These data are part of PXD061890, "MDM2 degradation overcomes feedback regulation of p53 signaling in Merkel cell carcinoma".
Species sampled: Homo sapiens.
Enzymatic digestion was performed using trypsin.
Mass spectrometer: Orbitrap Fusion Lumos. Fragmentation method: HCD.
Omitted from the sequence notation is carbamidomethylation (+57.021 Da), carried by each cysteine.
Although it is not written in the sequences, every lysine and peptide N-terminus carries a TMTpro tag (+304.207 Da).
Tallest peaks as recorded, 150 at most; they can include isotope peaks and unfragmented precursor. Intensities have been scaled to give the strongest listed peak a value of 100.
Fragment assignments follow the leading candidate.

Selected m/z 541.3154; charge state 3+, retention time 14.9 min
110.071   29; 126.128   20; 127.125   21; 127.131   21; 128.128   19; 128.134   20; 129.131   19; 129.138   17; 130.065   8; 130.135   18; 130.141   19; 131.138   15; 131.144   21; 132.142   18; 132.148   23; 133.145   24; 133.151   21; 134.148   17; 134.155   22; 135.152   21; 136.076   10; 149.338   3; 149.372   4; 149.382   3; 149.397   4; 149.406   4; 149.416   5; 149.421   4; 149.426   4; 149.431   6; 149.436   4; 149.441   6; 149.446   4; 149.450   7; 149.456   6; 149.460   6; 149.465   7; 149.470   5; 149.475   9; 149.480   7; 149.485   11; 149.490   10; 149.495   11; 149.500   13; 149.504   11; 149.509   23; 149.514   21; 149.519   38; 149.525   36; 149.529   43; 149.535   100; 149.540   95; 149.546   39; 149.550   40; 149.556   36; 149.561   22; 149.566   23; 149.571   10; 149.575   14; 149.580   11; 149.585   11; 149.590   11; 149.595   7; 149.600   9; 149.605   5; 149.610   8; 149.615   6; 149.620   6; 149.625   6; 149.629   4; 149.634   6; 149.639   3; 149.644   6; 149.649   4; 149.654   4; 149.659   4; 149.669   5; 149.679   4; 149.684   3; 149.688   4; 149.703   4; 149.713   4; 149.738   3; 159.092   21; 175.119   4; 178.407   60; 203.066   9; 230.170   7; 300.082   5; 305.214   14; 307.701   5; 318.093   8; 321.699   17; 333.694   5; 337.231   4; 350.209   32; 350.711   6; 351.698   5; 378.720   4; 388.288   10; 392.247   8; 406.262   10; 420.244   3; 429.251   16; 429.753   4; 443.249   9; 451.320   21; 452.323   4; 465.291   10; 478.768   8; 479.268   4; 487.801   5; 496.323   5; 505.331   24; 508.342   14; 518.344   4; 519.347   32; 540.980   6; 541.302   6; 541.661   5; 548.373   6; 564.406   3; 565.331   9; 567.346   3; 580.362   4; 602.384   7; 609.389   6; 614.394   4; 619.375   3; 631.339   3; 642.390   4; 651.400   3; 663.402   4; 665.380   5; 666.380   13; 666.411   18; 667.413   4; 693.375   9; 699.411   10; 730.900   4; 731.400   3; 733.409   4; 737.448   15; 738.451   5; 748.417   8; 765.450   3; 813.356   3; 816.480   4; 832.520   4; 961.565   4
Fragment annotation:
| m/z | ion |
|---|---|
| 110.07 | imm(H) |
| 126.13 | reporter |
| 127.13 | reporter |
| 127.13 | reporter |
| 128.13 | reporter |
| 128.13 | reporter |
| 129.13 | reporter |
| 129.14 | reporter |
| 130.14 | reporter |
| 130.14 | reporter |
| 131.14 | reporter |
| 131.14 | reporter |
| 132.14 | reporter |
| 132.15 | reporter |
| 133.15 | reporter |
| 133.15 | reporter |
| 134.15 | reporter |
| 134.16 | reporter |
| 135.15 | reporter |
| 159.09 | imm(W) |
| 305.21 | cleaved tag |
| 321.70 | b3(2+) |
| 350.21 | b4(2+) |
| 350.71 | b4(2+) M+1 |
| 392.25 | b1 |
| 443.25 | b5(2+) |
| 451.32 | y1 |
| 452.32 | y1 M+1 |
| 478.77 | b6(2+) |
| 479.27 | b6(2+) M+1 |
| 505.33 | b2 |
| 508.34 | y2 |
| 609.39 | y3 |
| 614.39 | a3 |
| 642.39 | b3 |
| 666.41 | y4 |
| 667.41 | y4 M+1 |
| 699.41 | b4 |
| 737.45 | y5 |
| 738.45 | y5 M+1 |
Candidate: SLHGWAGTGK
Estimated probability: 99%
Formula: C61[13C]14H118N16[15N]4O19 | Calculated monoisotopic mass: 1620.9233 Da | Mass error: +0.6 ppm | Intensity explained: 35% | Backbone bonds with an ion: 9 of 9 | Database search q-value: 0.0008 | Protein's organism: Homo sapiens | Order taken from the database: none